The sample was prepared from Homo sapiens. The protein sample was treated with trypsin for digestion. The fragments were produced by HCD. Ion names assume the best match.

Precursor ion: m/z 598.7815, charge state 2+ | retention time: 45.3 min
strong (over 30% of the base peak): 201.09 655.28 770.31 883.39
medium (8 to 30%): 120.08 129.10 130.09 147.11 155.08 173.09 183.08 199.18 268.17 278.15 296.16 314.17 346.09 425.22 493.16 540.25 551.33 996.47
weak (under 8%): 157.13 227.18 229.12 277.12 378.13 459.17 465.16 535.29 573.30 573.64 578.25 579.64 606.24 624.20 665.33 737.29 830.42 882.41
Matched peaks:
147.11 y1
278.15 y2
425.22 y3
540.25 y4
655.28 y5
770.31 y6
883.39 y7
996.47 y8
201.09 b2
314.17 b3
129.10 y1-H2O
130.09 y1-NH3
183.08 b2-H2O
296.16 b3-H2O
173.09 a2
199.18 int IL-CO
227.18 int IL
229.12 int LD
346.09 int DN(deam)D
378.13 int N(deam)DF
459.17 int LDN(deam)D
493.16 int DN(deam)DF
120.08 imm F
Peptide call: EAILDN(deam)DFMK [0.99]
Formula: C52H81N11O19S
Matched intensity: 83%
Bonds covered: 8 of 9
Protein match: cGMP-dependent protein kinase 1 (PRKG1, Q13976)
Residues: 96-105
Protein's organism: Homo sapiens
Observed mass: 1195.548 Da